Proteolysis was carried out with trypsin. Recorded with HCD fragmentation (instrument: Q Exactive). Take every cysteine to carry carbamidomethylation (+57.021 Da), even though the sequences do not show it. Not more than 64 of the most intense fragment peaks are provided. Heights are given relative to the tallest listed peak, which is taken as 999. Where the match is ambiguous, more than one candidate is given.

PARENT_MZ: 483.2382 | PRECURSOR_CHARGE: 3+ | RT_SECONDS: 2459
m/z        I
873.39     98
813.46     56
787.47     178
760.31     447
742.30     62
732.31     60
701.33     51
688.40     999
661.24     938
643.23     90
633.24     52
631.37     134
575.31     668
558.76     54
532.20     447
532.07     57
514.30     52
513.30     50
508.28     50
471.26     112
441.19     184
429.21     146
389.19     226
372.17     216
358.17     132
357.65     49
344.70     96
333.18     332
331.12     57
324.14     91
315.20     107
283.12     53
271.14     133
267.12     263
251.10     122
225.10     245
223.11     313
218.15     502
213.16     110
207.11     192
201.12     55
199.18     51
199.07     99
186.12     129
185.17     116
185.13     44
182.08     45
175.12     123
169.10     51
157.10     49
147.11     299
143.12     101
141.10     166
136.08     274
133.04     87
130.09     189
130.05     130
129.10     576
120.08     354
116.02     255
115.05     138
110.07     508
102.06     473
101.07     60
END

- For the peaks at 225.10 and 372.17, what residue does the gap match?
  Delta = 147.07; match: phenylalanine (F) (residue mass 147.07).

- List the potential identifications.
    HSFCEVLK(+114.04)DAK (prob. 0.99)

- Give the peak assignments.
  y1 = 147.11, y2 = 218.15, y3 = 333.18, y4 = 575.31, y5 = 688.40, y5++ = 344.70, y6 = 787.47, b2 = 225.10, b3 = 372.17, b4 = 532.20, b5 = 661.24, b5++ = 331.12, b6 = 760.31, b7 = 873.39, y1-H2O = 129.10, y1-NH3 = 130.09, y2-NH3 = 201.12, b5-H2O = 643.23, b6-H2O = 742.30, a5 = 633.24, a6 = 732.31, internal-VL-CO = 185.17, internal-VL = 213.16, internal-K(+114.04)D = 358.17, internal-K(+114.04)DA = 429.21, internal-LK(+114.04)D = 471.26, imm. E = 102.06, imm. H = 110.07, imm. F = 120.08, imm. C(cam) = 133.04

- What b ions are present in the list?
  b2, b3, b4, b5, b6 and b7.

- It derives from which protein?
  NADH-ubiquinone oxidoreductase 75 kDa subunit, mitochondrial (Ndufs1, Q91VD9), residues 460 to 470.

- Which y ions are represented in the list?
  y1, y2, y3, y4, y5 and y6.